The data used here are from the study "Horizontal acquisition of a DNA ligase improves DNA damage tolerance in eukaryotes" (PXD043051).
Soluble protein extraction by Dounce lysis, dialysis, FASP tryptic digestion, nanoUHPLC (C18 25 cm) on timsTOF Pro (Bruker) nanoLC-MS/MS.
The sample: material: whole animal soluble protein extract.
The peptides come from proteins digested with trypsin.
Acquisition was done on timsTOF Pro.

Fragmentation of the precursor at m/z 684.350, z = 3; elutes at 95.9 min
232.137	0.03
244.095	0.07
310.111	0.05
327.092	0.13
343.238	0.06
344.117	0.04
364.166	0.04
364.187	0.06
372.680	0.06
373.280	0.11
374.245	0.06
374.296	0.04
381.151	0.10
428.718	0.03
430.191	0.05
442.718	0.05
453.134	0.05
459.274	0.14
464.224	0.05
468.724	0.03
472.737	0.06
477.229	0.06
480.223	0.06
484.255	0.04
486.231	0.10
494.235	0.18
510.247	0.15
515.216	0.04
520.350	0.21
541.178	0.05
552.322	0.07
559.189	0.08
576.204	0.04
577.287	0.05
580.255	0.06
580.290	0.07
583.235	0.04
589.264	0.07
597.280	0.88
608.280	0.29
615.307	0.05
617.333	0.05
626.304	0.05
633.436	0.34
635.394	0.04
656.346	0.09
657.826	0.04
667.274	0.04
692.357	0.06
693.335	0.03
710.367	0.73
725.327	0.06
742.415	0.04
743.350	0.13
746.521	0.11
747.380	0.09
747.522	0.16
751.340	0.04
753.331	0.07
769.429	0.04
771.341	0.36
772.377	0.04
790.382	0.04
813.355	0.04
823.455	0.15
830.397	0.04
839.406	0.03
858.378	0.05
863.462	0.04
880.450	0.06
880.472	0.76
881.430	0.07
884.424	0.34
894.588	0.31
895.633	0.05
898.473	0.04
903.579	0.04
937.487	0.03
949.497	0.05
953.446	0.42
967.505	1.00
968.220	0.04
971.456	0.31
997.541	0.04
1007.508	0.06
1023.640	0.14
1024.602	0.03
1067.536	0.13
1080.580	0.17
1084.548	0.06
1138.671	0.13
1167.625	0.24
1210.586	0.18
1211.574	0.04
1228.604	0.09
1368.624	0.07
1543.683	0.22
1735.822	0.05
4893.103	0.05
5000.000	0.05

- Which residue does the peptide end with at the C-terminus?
  That is arginine (R).

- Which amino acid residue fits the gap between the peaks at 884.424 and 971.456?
  The difference is 87.032, which corresponds to serine (S), residue mass 87.032.

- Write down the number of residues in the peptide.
  Its length is 19 residues.

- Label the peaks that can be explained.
  232.137 y2, 510.247 y4, 597.280 y5, 710.367 y6, 823.455 y7, 880.472 y8, 967.505 y9, 484.255 y9++, 1080.580 y10, 1167.625 y11, 381.151 b4, 494.235 b5, 608.280 b6, 771.341 b7, 884.424 b8, 442.718 b8++, 971.456 b9, 486.231 b9++, 1084.548 b10, 1228.604 b12, 580.255 y5-NH3, 692.357 y6-H2O, 693.335 y6-NH3, 949.497 y9-H2O, 753.331 b7-H2O, 953.446 b9-H2O, 477.229 b9-H2O++, 577.287 b11-H2O++, 1210.586 b12-H2O, 1211.574 b12-NH3, 743.350 a7, 364.187 internal YLS, 480.223 internal HDIN

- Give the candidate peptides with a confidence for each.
  1) AGHDINYLSISGLLSMFGR, probability 0.99
Likely co-fragmented peptide: DNNEFLLFLLK [z=2] - 344.117 b3, 373.280 y3, 520.350 y4, 633.436 y5, 746.521 y6